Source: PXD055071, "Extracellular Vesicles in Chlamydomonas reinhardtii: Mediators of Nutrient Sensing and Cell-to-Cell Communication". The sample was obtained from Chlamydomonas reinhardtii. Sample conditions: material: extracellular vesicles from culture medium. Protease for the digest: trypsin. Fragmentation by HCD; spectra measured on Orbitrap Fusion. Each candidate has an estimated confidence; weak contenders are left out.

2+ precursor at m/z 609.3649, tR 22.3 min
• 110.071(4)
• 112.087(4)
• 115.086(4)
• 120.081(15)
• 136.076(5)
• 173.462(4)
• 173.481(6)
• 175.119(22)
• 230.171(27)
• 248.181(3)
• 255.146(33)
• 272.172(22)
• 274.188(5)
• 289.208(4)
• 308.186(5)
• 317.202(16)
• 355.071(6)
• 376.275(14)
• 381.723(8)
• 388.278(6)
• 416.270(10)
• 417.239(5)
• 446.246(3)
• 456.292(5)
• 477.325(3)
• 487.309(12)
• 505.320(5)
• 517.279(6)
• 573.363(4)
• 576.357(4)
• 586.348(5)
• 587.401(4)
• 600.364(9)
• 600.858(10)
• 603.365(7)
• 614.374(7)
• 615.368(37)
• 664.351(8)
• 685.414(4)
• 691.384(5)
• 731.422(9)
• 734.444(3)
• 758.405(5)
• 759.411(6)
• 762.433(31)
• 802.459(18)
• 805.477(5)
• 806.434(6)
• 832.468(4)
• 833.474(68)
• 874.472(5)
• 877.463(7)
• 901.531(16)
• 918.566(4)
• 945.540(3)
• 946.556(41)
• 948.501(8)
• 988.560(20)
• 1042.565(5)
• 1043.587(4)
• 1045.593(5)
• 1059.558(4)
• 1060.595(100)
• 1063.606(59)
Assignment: [+229.1629]-SVAQFAIPR
Match probability: 99%
Other candidates: none in contention
Molecular formula: C53[13C]4H93N14[15N]O14
Precursor mass error: +1.8 ppm
Intensity explained: 54%
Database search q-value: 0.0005
Order taken from the database: none
Matched peaks:
y1: 175.119
y2: 272.172
y4: 456.292
y5: 603.365
y6: 731.422
y7: 802.459
y8: 901.531
b1: 317.202
b2: 416.270
b3: 487.309
b4: 615.368
b5: 762.433
b6: 833.474
b7: 946.556
y2-NH3: 255.146
a1: 289.208
a2: 388.278
a5: 734.444
a6: 805.477
a7: 918.566
p-H2O(2+): 600.364
p-NH3(2+): 600.858
Imm-R-NH3: 112.087
Imm-F: 120.081
cleaved tag: 230.171